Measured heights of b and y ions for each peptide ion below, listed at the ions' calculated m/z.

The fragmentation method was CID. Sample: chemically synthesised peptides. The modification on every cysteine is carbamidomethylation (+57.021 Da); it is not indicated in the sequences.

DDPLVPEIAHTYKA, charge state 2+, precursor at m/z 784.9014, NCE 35
328.1139,6 [b3] 441.1980,18 [b4]
482.2609,2 [y4] 515.2719,1 [y9(2+)]
540.2664,39 [b5] 564.8060,3 [y10(2+)]
619.3198,3 [y5] 669.8745,50 [y12(2+)]
676.3301,1 [b12(2+)] 690.3569,3 [y6]
727.3879,8 [y13(2+)] 740.3776,10 [b13(2+)]
766.3618,6 [b7] 803.4410,2 [y7]
879.4458,1 [b8] 932.4836,1 [y8]
950.4829,2 [b9] 1029.5364,100 [y9]
1087.5419,2 [b10] 1128.6047,7 [y10]
1188.5895,1 [b11] 1351.6528,1 [b12]

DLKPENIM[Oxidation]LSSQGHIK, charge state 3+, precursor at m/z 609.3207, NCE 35
229.1183,2 [b2] 260.1969,3 [y2]
335.1876,2 [y6(2+)] 349.1794,1 [b6(2+)]
357.2133,4 [b3] 378.7036,4 [y7(2+)]
397.2558,2 [y3] 405.7214,3 [b7(2+)]
435.2456,5 [y8(2+)] 454.2773,10 [y4]
479.2391,13 [b8(2+)] 508.7633,13 [y9(2+)]
535.7812,3 [b9(2+)] 565.3054,18 [y10(2+)]
579.2972,4 [b10(2+)] 582.3358,21 [y5]
583.3086,6 [b5] 622.8132,2 [b11(2+)]
669.3679,19 [y6] 686.8425,2 [b12(2+)]
697.3515,13 [b6] 715.3532,2 [b13(2+)]
735.3745,100 [y13(2+)] 756.3999,35 [y7]
783.8827,15 [b14(2+)] 799.4219,31 [y14(2+)]
810.4356,14 [b7] 840.4247,14 [b15(2+)]
869.4839,22 [y8] 957.4710,10 [b8]
1016.5193,7 [y9] 1070.5551,2 [b9]

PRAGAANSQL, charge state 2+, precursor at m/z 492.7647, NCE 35
254.1611,11 [b2] 260.1605,4 [y2]
319.6721,8 [b7(2+)] 325.1983,1 [b3]
347.1925,5 [y3] 363.1881,9 [b8(2+)]
382.2197,4 [b4] 427.2174,100 [b9(2+)]
444.2383,2 [y9(2+)] 453.2568,9 [b5]
461.2354,8 [y4] 524.2939,13 [b6]
532.2725,4 [y5] 638.3369,20 [b7]
660.3311,2 [y7] 725.3689,14 [b8]
731.3682,5 [y8] 853.4275,5 [b9]

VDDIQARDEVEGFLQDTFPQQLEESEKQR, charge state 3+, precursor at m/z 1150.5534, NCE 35
431.2725,4 [y3] 457.2223,1 [b8(2+)]
509.7618,2 [y8(2+)] 560.3151,4 [y4]
571.2722,3 [b5] 573.7911,3 [y9(2+)]
637.8204,1 [y10(2+)] 642.3093,1 [b6]
647.3471,11 [y5] 664.3099,2 [b12(2+)]
686.3468,35 [y11(2+)] 737.8441,2 [b13(2+)]
759.8810,10 [y12(2+)] 776.3897,16 [y6]
794.3861,3 [b14(2+)] 798.4105,4 [b7]
810.4048,22 [y13(2+)] 858.4154,5 [b15(2+)]
867.9183,7 [y14(2+)] 905.4323,19 [y7]
913.4374,8 [b8] 915.9288,4 [b16(2+)]
931.9476,5 [y15(2+)] 966.4527,7 [b17(2+)]
988.4896,12 [y16(2+)] 1018.5164,20 [y8]
1039.9869,7 [b18(2+)] 1042.4800,13 [b9]
1062.0238,6 [y17(2+)] 1088.5133,4 [b19(2+)]
1090.5345,17 [y18(2+)] 1141.5483,8 [b10]
1204.5901,6 [y20(2+)] 1216.5719,3 [b21(2+)]
1269.1113,8 [y21(2+)] 1270.5909,20 [b11]
1273.1139,3 [b22(2+)] 1274.6335,7 [y10]
1326.6249,4 [y22(2+)] 1327.6124,10 [b12]
1337.6353,4 [b23(2+)] 1371.6863,100 [y11]
1402.1565,3 [b24(2+)] 1404.6754,5 [y23(2+)]
1440.1940,4 [y24(2+)] 1445.6725,1 [b25(2+)]
1474.6809,18 [b13] 1504.2233,2 [y25(2+)]
1510.1938,3 [b26(2+)] 1518.7546,14 [y12]
1560.7653,3 [y26(2+)] 1574.2413,2 [b27(2+)]
1587.7649,18 [b14] 1618.2787,2 [y27(2+)]
1619.8024,9 [y13] 1638.2706,4 [b28(2+)]
1675.7922,1 [y28(2+)] 1715.8235,7 [b15]
1734.8293,6 [y14] 1830.8505,15 [b16]
1862.8879,3 [y15] 1931.8981,6 [b17]
1975.9719,1 [y16]

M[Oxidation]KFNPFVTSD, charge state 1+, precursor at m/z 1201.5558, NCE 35
423.2061,2 [b3] 537.2490,10 [b4]
634.3018,1 [b5] 665.3141,33 [y6]
779.3570,13 [y7] 781.3702,16 [b6]
880.4386,100 [b7] 926.4254,7 [y8]
981.4863,47 [b8] 1054.5204,2 [y9]
1068.5183,48 [b9]

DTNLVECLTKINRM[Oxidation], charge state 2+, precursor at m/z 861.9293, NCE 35
331.1248,11 [b3] 436.1973,22 [y3]
444.2089,22 [b4] 526.2730,11 [y8(2+)]
543.2773,17 [b5] 549.2814,28 [y4]
590.7943,6 [y9(2+)] 640.3285,17 [y10(2+)]
672.3199,11 [b6] 677.3763,28 [y5]
696.8705,11 [y11(2+)] 753.8920,17 [y12(2+)]
778.4240,44 [y6] 779.4063,67 [b13(2+)]
804.4158,100 [y13(2+)] 832.3505,22 [b7]
891.5081,17 [y7] 945.4346,11 [b8]
1046.4823,11 [b9] 1051.5387,39 [y8]
1180.5813,61 [y9] 1279.6497,22 [y10]
1287.6613,22 [b11]

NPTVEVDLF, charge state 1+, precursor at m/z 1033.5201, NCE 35
394.1973,5 [y3] 412.2191,3 [b4]
541.2617,11 [b5] 622.3083,8 [y5]
640.3301,23 [b6] 721.3767,3 [y6]
755.3570,45 [b7] 822.4244,3 [y7]
868.4411,100 [b8] 919.4771,8 [y8]